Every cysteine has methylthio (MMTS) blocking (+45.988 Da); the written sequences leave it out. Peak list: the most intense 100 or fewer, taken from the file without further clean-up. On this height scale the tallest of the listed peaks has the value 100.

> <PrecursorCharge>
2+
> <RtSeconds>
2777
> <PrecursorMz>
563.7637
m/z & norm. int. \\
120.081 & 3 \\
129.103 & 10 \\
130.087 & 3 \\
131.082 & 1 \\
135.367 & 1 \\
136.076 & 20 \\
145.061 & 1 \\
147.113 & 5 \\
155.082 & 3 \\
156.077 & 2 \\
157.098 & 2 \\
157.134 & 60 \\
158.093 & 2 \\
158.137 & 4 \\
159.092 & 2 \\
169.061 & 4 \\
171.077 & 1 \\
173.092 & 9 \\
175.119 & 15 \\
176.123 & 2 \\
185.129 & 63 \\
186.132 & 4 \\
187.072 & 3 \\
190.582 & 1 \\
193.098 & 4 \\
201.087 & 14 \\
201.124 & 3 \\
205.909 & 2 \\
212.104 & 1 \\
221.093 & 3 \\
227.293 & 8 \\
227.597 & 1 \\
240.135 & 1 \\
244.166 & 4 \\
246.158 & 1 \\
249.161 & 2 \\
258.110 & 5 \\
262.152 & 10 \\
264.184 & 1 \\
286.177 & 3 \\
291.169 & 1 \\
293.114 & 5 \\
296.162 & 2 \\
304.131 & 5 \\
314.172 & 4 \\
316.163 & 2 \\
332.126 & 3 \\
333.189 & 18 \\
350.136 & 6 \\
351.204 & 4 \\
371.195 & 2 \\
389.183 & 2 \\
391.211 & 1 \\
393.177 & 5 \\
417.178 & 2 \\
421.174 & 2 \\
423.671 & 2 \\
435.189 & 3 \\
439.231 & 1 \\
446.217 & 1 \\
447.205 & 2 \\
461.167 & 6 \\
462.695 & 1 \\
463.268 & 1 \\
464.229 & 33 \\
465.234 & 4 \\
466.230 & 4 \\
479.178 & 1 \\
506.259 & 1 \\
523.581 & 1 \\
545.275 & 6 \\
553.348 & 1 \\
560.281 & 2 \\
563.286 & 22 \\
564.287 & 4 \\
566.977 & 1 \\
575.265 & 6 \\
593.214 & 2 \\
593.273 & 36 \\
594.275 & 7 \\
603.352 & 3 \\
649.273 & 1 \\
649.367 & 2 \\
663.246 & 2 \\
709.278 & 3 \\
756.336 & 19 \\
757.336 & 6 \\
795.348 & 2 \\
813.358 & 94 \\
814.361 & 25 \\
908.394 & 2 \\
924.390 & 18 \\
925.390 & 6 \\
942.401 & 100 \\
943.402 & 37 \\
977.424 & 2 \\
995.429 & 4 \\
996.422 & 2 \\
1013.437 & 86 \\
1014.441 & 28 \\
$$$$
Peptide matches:
1. IAEGYEMASR - 99%
Modified residues: none; Formula: C47H75N13O17S; Intensity explained: 83%; Bonds covered: 9 of 9; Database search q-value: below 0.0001; Neutral mass: 1125.513 Da
Peaks accounted for: [(942.401, "y8"), (813.358, "y7"), (1013.437, "y9"), (185.129, "b2"), (157.134, "a2"), (943.402, "y8 isotope"), (593.273, "y5"), (464.229, "y4"), (1014.441, "y9 isotope"), (814.361, "y7 isotope"), (136.076, "imm. Y"), (756.336, "y6"), (924.390, "y8-H2O"), (333.189, "y3"), (175.119, "y1"), (201.087, "int. AE"), (262.152, "y2"), (173.092, "int. AE-CO"), (594.275, "y5 isotope"), (757.336, "y6 isotope"), (350.136, "int. EGY"), (575.265, "y5-H2O"), (925.390, "y8-H2O isotope"), (258.110, "int. AEG"), (293.114, "int. YE"), (193.098, "int. GY-CO"), (465.234, "y4 isotope"), (158.137, "a2 isotope"), (169.061, "int. EG-H2O"), (186.132, "b2 isotope"), (995.429, "y9-H2O"), (314.172, "b3"), (221.093, "int. GY"), (332.126, "int. EMA"), (286.177, "a3"), (187.072, "int. EG"), (158.093, "y1-NH3"), (371.195, "b4"), (795.348, "y7-H2O"), (447.205, "y4-NH3"), (316.163, "y3-NH3"), (176.123, "y1 isotope"), (421.174, "int. AEGY"), (296.162, "b3-H2O"), (479.178, "int. EGYE"), (462.695, "y8-H2O²⁺"), (446.217, "y4-H2O")]

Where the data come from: Taxonomy: Arabidopsis thaliana. Recorded for this sample: strain: Col-0; material: seedlings, 7-day-old; extract: streptavidin pull-down of biotinylated proteins, on-bead trypsin digest. Proteins were cut into peptides with trypsin. Mass spectrometer Orbitrap Exploris 480, fragmentation HCD.